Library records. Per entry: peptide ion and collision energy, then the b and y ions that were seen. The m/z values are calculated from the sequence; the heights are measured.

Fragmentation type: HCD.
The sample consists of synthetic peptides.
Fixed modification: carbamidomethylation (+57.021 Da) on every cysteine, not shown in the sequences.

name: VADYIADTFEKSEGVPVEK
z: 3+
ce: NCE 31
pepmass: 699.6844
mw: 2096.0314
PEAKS
147.113:0.560 = y(1)
171.113:0.472 = b(2)
276.155:0.223 = y(2)
286.140:0.439 = b(3)
449.203:0.096 = b(4)
472.277:1.000 = y(4)
562.287:0.082 = b(5)
628.366:0.088 = y(6)
633.324:0.070 = b(6)
675.351:0.124 = y(12)(2+)
757.409:0.097 = y(7)
768.383:0.507 = y(14)(2+)
824.925:0.358 = y(15)(2+)
844.441:0.146 = y(8)
906.457:0.187 = y(16)(2+)
963.970:0.334 = y(17)(2+)
999.489:0.189 = y(18)(2+)
1248.647:0.106 = y(11)

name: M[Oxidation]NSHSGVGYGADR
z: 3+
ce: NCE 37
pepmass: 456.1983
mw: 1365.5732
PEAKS
175.119:0.465 = y(1)
181.095:0.015 = y(3)(2+)
262.086:0.036 = b(2)
290.146:0.076 = y(2)
291.138:0.013 = y(5)(2+)
349.118:0.058 = b(3)
361.183:0.127 = y(3)
418.204:1.000 = y(4)
486.177:0.036 = b(4)
573.209:0.013 = b(5)
581.268:0.220 = y(5)
630.230:0.110 = b(6)
638.289:0.547 = y(6)
729.298:0.015 = b(7)
737.358:0.041 = y(7)
786.320:0.052 = b(8)
794.379:0.070 = y(8)
881.411:0.123 = y(9)

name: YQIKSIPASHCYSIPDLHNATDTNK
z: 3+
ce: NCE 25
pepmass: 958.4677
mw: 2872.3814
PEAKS
292.129:0.345 = b(2)
362.203:0.106 = y(3)
405.213:0.098 = b(3)
613.294:0.173 = y(11)(2+)
643.322:0.252 = b(11)(2+)
724.853:0.086 = b(12)(2+)
733.424:0.070 = b(6)
768.369:0.338 = b(13)(2+)
824.911:0.785 = b(14)(2+)
930.951:0.102 = b(16)(2+)
1013.501:0.109 = y(9)
1056.023:0.078 = b(18)(2+)
1070.990:0.679 = y(19)(2+)
1127.531:0.072 = y(20)(2+)
1171.047:0.506 = y(21)(2+)
1225.581:1.000 = y(11)
1235.095:0.286 = y(22)(2+)
1256.600:0.203 = b(22)(2+)
1291.637:0.230 = y(23)(2+)
1588.760:0.080 = y(14)

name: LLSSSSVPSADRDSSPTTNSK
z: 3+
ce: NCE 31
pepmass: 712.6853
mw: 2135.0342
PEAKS
147.113:0.033 = y(1)
227.175:0.410 = b(2)
234.145:0.080 = y(2)
314.207:0.078 = b(3)
348.188:0.073 = y(3)
449.235:0.054 = y(4)
546.768:0.026 = y(10)(2+)
550.283:0.012 = y(5)
575.304:0.006 = b(6)
604.281:0.010 = y(11)(2+)
647.336:0.077 = y(6)
683.316:0.025 = y(13)(2+)
731.842:0.780 = y(14)(2+)
734.368:0.014 = y(7)
781.376:0.106 = y(15)(2+)
821.400:0.038 = y(8)
824.892:0.185 = y(16)(2+)
868.408:0.187 = y(17)(2+)
911.924:0.213 = y(18)(2+)
936.427:0.011 = y(9)
955.440:1.000 = y(19)(2+)
1011.982:0.073 = y(20)(2+)
1092.528:0.024 = y(10)
1365.624:0.010 = y(13)
1462.677:0.148 = y(14)